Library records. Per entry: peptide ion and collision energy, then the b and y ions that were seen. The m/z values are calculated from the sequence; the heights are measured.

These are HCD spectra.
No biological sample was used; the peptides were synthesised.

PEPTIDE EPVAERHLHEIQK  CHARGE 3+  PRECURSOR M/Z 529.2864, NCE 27
147.113 58 y(1)
227.103 4 b(2)
275.171 10 y(2)
327.682 36 y(5)²⁺
384.224 26 y(6)²⁺
388.255 14 y(3)
452.754 9 y(7)²⁺
530.804 41 y(8)²⁺
535.281 4 b(9)²⁺
595.325 36 y(9)²⁺
599.802 7 b(10)²⁺
630.844 100 y(10)²⁺
654.357 48 y(5)
656.344 23 b(11)²⁺
680.378 65 y(11)²⁺
720.373 56 b(12)²⁺
728.905 11 y(12)²⁺
767.441 8 y(6)

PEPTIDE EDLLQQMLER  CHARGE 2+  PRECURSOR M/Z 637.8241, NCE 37
175.119 71 y(1)
245.077 100 b(2)
358.161 26 b(3)
548.286 24 y(4)
676.345 31 y(5)
804.403 40 y(6)
917.487 33 y(7)

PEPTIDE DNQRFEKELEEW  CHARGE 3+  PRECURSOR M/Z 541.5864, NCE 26
205.097 100 y(1)
230.077 9 b(2)
257.622 2 b(4)²⁺
334.140 6 y(2)
358.136 2 b(3)
459.725 3 b(7)²⁺
514.237 17 b(4)
524.246 17 b(8)²⁺
580.788 15 b(9)²⁺
633.312 5 y(9)²⁺
645.310 45 b(10)²⁺
661.305 10 b(5)
697.341 10 y(10)²⁺
709.831 85 b(11)²⁺
754.362 2 y(11)²⁺
790.348 37 b(6)
833.404 2 y(6)
918.443 5 b(7)
1047.485 5 b(8)

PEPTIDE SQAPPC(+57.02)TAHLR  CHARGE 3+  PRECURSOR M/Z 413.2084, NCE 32
175.119 13 y(1)
213.135 2 y(3)²⁺
216.098 55 b(2)
248.653 1 y(4)²⁺
287.135 8 b(3)
288.203 6 y(2)
299.177 1 y(5)²⁺
379.192 7 y(6)²⁺
425.262 11 y(3)
427.719 65 y(7)²⁺
476.245 100 y(8)²⁺
496.299 11 y(4)
511.764 3 y(9)²⁺
597.347 22 y(5)
757.377 24 y(6)
854.430 84 y(7)
951.483 2 y(8)

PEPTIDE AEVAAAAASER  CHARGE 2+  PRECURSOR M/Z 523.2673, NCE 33
175.119 10 y(1)
201.087 99 b(2)
300.155 40 b(3)
304.162 3 y(2)
338.175 2 y(7)²⁺
371.193 14 b(4)
391.194 9 y(3)
423.227 3 y(9)²⁺
442.230 7 b(5)
462.231 19 y(4)
513.267 4 b(6)
533.268 43 y(5)
584.304 1 b(7)
604.305 68 y(6)
675.342 83 y(7)
746.379 100 y(8)
845.448 42 y(9)

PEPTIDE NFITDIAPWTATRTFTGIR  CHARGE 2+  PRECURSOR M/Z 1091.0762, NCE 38
175.119 43 y(1)
262.119 68 b(2)
345.224 10 y(3)
375.203 41 b(3)
591.277 19 b(5)
694.388 9 y(6)
703.881 15 y(12)²⁺
704.361 11 b(6)
739.399 12 y(13)²⁺
795.941 100 y(14)²⁺
960.521 10 y(17)²⁺

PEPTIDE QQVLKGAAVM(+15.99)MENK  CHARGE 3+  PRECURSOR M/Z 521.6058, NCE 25
147.113 21 y(1)
257.124 8 b(2)
261.156 25 y(2)
334.641 5 y(5)²⁺
384.175 18 y(6)²⁺
547.770 27 y(10)²⁺
604.312 48 y(11)²⁺
653.846 57 y(12)²⁺
668.274 100 y(5)
767.343 28 y(6)
838.380 7 y(7)
966.438 10 y(9)

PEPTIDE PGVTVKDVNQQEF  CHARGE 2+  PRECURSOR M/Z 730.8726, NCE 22
155.081 7 b(2)
166.086 5 y(1)
254.150 13 b(3)
295.129 10 y(2)
355.198 8 b(4)
423.187 13 y(3)
454.266 19 b(5)
519.783 7 b(10)²⁺
551.246 5 y(4)
582.361 9 b(6)
583.812 38 b(11)²⁺
648.333 100 b(12)²⁺
665.289 10 y(5)
697.388 6 b(7)
764.357 4 y(6)
796.456 16 b(8)
879.384 5 y(7)
910.499 10 b(9)
1007.479 12 y(8)
1038.558 19 b(10)
1106.548 6 y(9)
1166.616 18 b(11)
1207.595 9 y(10)
1363.685 2 y(12)

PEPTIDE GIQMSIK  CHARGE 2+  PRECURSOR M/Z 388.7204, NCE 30
147.113 56 y(1)
171.113 37 b(2)
260.197 24 y(2)
299.171 9 b(3)
303.668 1 y(5)²⁺
347.229 57 y(3)
478.269 49 y(4)
606.328 100 y(5)

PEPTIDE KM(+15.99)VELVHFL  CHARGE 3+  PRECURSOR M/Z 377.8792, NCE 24
132.102 66 y(1)
258.152 8 y(4)²⁺
276.138 23 b(2)
279.170 16 y(2)
314.694 21 y(5)²⁺
375.206 91 b(3)
416.229 71 y(3)
427.234 15 b(7)²⁺
500.768 8 b(8)²⁺
504.249 80 b(4)
515.298 100 y(4)
617.333 10 b(5)
628.382 52 y(5)
716.401 7 b(6)

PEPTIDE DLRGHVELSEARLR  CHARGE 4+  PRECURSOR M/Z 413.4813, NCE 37
175.119 46 y(1)
222.656 1 y(3)²⁺
229.118 16 b(2)
258.174 83 y(4)²⁺
288.203 18 y(2)
290.154 31 b(5)²⁺
322.696 6 y(5)²⁺
339.688 9 b(6)²⁺
366.212 29 y(6)²⁺
385.219 10 b(3)
403.895 3 y(10)³⁺
404.209 18 b(7)²⁺
422.754 74 y(7)²⁺
422.902 2 y(11)³⁺
442.241 11 b(4)
444.304 1 y(3)
460.751 3 b(8)²⁺
474.936 4 y(12)³⁺
487.275 100 y(8)²⁺
504.267 1 b(9)²⁺
512.630 4 y(13)³⁺
515.341 6 y(4)
536.809 36 y(9)²⁺
579.300 88 b(5)
633.849 2 y(11)²⁺
644.384 3 y(5)
678.368 5 b(6)
731.416 11 y(6)
807.411 4 b(7)
844.500 2 y(7)

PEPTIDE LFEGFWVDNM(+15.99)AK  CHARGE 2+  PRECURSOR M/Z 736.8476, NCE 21
147.113 16 y(1)
261.160 62 b(2)
390.202 30 b(3)
440.205 7 y(7)²⁺
447.224 20 b(4)
479.228 14 y(4)
594.255 59 y(5)
606.771 34 y(10)²⁺
680.306 33 y(11)²⁺
693.324 62 y(6)
780.372 27 b(6)
879.403 100 y(7)
1026.471 25 y(8)
1083.493 40 y(9)
1212.535 39 y(10)

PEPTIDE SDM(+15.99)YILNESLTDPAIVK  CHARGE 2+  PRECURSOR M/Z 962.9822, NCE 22
147.113 12 y(1)
246.181 28 y(2)
350.102 22 b(3)
359.265 8 y(3)
472.277 2 y(9)²⁺
513.165 49 b(4)
527.355 59 y(5)
626.249 69 b(5)
642.382 26 y(6)
739.333 40 b(6)
743.430 36 y(7)
788.435 3 y(14)²⁺
853.376 12 b(7)
856.514 18 y(8)
861.953 12 y(15)²⁺
919.466 2 y(16)²⁺
943.546 59 y(9)
982.419 27 b(8)
1069.451 7 b(9)
1072.589 31 y(10)
1182.535 7 b(10)
1186.631 75 y(11)
1283.582 11 b(11)
1299.715 100 y(12)
1398.609 13 b(12)
1412.800 21 y(13)
1566.699 5 b(14)
1575.863 9 y(14)
1679.783 9 b(15)
1778.852 4 b(16)